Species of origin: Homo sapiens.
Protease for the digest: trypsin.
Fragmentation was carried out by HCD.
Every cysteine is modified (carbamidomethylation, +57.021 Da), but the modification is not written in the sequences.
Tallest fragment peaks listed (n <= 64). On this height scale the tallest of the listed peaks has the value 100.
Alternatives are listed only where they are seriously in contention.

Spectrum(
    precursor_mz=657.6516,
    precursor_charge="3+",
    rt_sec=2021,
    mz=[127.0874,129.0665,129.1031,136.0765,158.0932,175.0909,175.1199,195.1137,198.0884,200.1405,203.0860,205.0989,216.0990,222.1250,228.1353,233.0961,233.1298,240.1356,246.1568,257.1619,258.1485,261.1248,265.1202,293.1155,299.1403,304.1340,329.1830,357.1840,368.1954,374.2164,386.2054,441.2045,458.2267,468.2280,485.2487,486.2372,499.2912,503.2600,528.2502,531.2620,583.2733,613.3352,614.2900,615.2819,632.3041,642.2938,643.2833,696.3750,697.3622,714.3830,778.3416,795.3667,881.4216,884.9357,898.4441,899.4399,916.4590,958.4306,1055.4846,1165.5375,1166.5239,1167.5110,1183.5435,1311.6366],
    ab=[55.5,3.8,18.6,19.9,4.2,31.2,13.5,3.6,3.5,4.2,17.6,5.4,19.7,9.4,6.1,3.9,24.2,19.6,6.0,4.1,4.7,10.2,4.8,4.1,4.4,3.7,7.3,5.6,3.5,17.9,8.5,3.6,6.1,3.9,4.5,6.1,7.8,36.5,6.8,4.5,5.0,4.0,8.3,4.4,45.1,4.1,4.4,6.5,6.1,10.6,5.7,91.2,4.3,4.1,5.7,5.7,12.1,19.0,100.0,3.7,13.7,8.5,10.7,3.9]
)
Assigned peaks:
175.1199  y1 +R
246.1568  y2 +A
374.2164  y3 +Q
503.2600  y4 +E
632.3041  y5 +E
795.3667  y6 +Y
958.4306  y7 +Y
1055.4846  y8 +P
528.2502  y8^2+
1183.5435  y9 +Q
1311.6366  y10 +K
884.9357  y14^2+
203.0860  b2 +AM
304.1340  b3 +T
531.2620  b5 +NL
916.4590  b8 +EKQ
158.0932  y1-NH3
485.2487  y4-H2O
486.2372  y4-NH3
614.2900  y5-H2O
615.2819  y5-NH3
778.3416  y6-NH3
1165.5375  y9-H2O
1166.5239  y9-NH3
583.2733  y9-H2O^2+
642.2938  b6-H2O
643.2833  b6-NH3
898.4441  b8-H2O
899.4399  b8-NH3
175.0909  a2
198.0884  int TN-H2O
200.1405  int NL-CO
216.0990  int TN
228.1353  int NL
233.0961  int MT
233.1298  int PY-CO
240.1356  int EK-H2O
257.1619  int KQ
258.1485  int EK
261.1248  int PY
265.1202  int YE-CO
293.1155  int YE
329.1830  int TNL
368.1954  int EKQ-H2O
386.2054  int EKQ
458.2267  int TNLE
499.2912  int LEKQ
136.0765  immonium Y
Candidate peptides:
* AMTNLEKQPYYEEQAR (confidence 99%)
Modified residues: none
Elemental formula: C85H131N23O29S
Calculated mass: 1969.9204 Da
Precursor mass error: +6.4 ppm
Source protein: Transcription factor SOX-5 (SOX5, P35711)
Residues: 596-611
Order not fixed by the main ion series: A1-M2, N4-L5